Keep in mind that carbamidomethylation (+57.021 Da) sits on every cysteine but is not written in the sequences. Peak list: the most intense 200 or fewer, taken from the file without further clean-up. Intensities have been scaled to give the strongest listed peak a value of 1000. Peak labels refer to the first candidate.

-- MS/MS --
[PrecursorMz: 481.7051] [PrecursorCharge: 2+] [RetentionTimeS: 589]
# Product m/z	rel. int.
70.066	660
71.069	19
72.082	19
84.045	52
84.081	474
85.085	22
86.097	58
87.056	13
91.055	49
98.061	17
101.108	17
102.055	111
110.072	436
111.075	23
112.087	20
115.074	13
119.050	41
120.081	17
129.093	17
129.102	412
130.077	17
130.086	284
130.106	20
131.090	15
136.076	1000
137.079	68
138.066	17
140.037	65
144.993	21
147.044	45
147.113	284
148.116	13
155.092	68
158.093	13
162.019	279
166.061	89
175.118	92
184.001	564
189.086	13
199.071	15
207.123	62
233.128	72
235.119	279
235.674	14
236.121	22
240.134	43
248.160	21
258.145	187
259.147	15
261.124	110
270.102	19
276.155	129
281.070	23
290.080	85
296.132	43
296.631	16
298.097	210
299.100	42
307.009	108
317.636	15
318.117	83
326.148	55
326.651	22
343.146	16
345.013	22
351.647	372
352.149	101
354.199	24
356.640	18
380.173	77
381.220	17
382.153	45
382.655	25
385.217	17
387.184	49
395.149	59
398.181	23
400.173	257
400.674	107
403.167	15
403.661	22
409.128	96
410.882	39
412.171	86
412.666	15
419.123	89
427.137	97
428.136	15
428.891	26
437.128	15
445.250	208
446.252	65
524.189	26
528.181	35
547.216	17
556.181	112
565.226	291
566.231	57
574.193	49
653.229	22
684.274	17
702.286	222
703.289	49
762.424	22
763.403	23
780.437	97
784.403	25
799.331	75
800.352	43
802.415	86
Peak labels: 147.113 -> y1+ +K | 276.155 -> y2+ +E | 565.226 -> y4+ +CE | 702.286 -> y5+ +H | 351.647 -> y5++ | 799.331 -> y6+ +P | 400.173 -> y6++ | 261.124 -> b2+ +YP | 398.181 -> b3+ +H | 129.102 -> y1-H2O+ | 130.086 -> y1-NH3+ | 258.145 -> y2-H2O+ | 387.184 -> y3-H2O+ | 547.216 -> y4-H2O+ | 684.274 -> y5-H2O+ | 380.173 -> b3-H2O+ | 233.128 -> a2+ | 207.123 -> int. PH-CO | 235.119 -> int. PH | 270.102 -> int. HC-CO | 290.080 -> int. CE | 298.097 -> int. HC | 395.149 -> int. PHC | 409.128 -> int. HCE-H2O | 419.123 -> int. CEE | 427.137 -> int. HCE | 524.189 -> int. PHCE | 556.181 -> int. HCEE | 70.066 -> immonium P | 84.045 -> immonium E-H2O | 84.081 -> immonium K-NH3 | 101.108 -> immonium K | 102.055 -> immonium E | 110.072 -> immonium H | 136.076 -> immonium Y | 71.069 -> immonium P M+1 | 85.085 -> immonium K-NH3 M+1 | 111.075 -> immonium H M+1 | 130.106 -> y1-H2O+ M+1 | 131.090 -> y1-NH3+ M+1 | 137.079 -> immonium Y M+1 | 148.116 -> y1+ M+1 | 236.121 -> int. PH M+1 | 259.147 -> y2-H2O+ M+1 | 299.100 -> int. HC M+1 | 352.149 -> y5++ M+1 | 400.674 -> y6++ M+1 | 428.136 -> int. HCE M+1 | 566.231 -> y4+ M+1 | 703.289 -> y5+ M+1
Candidate: YPHCEEK (confidence 95%)
Calculated mass: 961.3964 Da | Precursor error: -0.7 ppm | From protein: C-X-C motif chemokine 14 (CXCL14, O95715) | Organism: Homo sapiens

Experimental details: Origin (species): Homo sapiens. Experimental condition: material: skin, forearm (sun-exposed). Digestion: trypsin. Spectra were acquired on LTQ Orbitrap Velos.